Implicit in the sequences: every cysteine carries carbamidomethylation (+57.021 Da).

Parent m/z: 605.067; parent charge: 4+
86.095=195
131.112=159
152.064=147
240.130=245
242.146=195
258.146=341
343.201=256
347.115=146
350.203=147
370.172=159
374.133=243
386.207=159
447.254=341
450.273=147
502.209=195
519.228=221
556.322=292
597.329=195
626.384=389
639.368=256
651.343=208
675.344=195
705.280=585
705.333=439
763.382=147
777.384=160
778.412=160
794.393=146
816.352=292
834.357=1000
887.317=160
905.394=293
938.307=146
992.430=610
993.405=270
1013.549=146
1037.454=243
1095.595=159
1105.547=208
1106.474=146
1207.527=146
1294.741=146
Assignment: LQTLGLTQGTVVTISAEGEDEQK
Match confidence: 0.90
Molecular formula: C102H173N27O40 | Theoretical neutral mass: 2416.2333 Da | Explained intensity: 42% | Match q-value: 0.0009 | From protein: Phosphocarrier protein HPr (ptsH, P0AA06) | Protein's organism: Escherichia coli | Neutral mass: 2416.239 Da
Ion assignments:
834.357: y7
905.394: y8
992.430: y9
242.146: b2
343.201: b3
626.384: b6
1013.549: b10
258.146: y2-NH3
386.207: y3-H2O
502.209: y4-NH3
816.352: y7-H2O
1095.595: b11-NH3
1294.741: b13-H2O
86.095: immonium L/I

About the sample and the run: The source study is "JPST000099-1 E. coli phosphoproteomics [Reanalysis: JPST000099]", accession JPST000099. Material from Escherichia coli was analysed. Conditions of this sample: extract: phosphopeptide enrichment. Protein cleavage by trypsin. Instrument = TripleTOF 5600.